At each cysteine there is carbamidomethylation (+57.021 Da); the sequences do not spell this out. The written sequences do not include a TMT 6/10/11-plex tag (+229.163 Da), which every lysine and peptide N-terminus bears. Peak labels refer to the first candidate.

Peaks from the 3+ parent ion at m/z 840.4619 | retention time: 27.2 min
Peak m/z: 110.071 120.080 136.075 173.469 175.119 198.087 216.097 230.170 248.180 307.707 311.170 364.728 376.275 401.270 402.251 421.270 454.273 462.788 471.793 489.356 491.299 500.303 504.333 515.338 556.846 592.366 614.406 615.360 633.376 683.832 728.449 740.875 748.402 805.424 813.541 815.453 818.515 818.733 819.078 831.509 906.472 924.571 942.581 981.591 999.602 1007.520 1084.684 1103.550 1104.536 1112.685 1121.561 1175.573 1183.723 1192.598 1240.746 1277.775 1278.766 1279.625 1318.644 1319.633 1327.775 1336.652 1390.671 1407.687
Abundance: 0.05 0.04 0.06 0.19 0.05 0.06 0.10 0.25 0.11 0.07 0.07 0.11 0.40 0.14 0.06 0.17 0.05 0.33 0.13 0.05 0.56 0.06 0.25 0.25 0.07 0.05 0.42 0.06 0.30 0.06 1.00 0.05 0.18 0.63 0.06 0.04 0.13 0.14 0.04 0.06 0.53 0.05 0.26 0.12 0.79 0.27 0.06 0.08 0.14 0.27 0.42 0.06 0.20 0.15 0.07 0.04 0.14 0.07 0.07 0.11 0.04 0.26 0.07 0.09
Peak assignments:
y1 +K: 376.275
y2 +Q: 504.333
y3 +E: 633.376
y4 +D: 748.402
y5 +G: 805.424
y6 +T: 906.472
y7 +T: 1007.520
y8 +N: 1121.561
y9 +A: 1192.598
y10 +S: 1279.625
y11 +G: 1336.652
y12 +A: 1407.687
b2 +AT: 402.251
b3 +L: 515.338
b4 +V: 614.406
b5 +N: 728.449
b7 +LT: 942.581
b8 +G: 999.602
b9 +L: 1112.685
b10 +A: 1183.723
b11 +G: 1240.746
b12 +S: 1327.775
y3-H2O: 615.360
y8-H2O: 1103.550
y8-NH3: 1104.536
y9-NH3: 1175.573
y11-H2O: 1318.644
y11-NH3: 1319.633
y12-NH3: 1390.671
b7-H2O: 924.571
b8-H2O: 981.591
a9: 1084.684
internal-NT-H2O: 198.087
internal-NT: 216.097
whole tag: 230.170
Candidates:
* ATLVNLTGLAGSANTTGDEQK: secure, 99%
Molecular formula: C101[13C]8H185N27[15N]2O38
Monoisotopic mass: 2518.3644 Da
Intensity explained: 72%
Bonds covered: 18 of 20
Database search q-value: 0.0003
Protein match: Fructose-1,6-bisphosphatase (CTHT_0042460, G0SAJ0)
Neutral mass: 2518.364 Da

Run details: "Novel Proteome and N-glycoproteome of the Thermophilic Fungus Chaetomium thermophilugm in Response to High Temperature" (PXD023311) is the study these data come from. The biological material was derived from Thermochaetoides thermophila. Sample details: strain: CGMCC 3.17990; material: mycelium; medium: CCM medium; time: 3 days growth; temperature: 30, 50 and 55 °C mixed in one TMT set; fraction: 8. The proteins underwent trypsin digestion. MS instrument: Q Exactive Plus | fragmentation: HCD.